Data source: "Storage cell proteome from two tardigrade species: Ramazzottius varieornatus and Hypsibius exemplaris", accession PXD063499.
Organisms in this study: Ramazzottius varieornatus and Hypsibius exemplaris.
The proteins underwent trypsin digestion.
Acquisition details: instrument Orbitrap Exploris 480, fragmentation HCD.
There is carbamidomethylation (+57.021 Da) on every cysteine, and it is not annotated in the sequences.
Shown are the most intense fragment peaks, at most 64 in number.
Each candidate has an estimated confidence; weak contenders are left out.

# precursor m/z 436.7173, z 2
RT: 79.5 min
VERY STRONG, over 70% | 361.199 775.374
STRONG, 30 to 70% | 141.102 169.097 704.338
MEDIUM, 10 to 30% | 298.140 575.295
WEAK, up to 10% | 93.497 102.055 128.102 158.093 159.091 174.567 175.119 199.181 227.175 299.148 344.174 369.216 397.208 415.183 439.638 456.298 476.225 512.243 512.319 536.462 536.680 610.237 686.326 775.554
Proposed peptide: PAEVDWR (confidence 0.99)
Mods: none | Chemical formula: C39H57N11O12 | Calculated monoisotopic mass: 871.4188 Da | Precursor mass error: +1.4 ppm | Order not shown by the fragments: none
Peak annotations: y2 (361.199) | y6 (775.374) | y5 (704.338) | a2 (141.102) | b2 (169.097) | b3 (298.140) | y4 (575.295) | y1 (175.119) | y3 (476.225) | y2-NH3 (344.174) | y5-H2O (686.326) | b4 (397.208) | immonium W (159.091) | internal AEVD (415.183) | a4 (369.216) | immonium E (102.055) | y1-NH3 (158.093)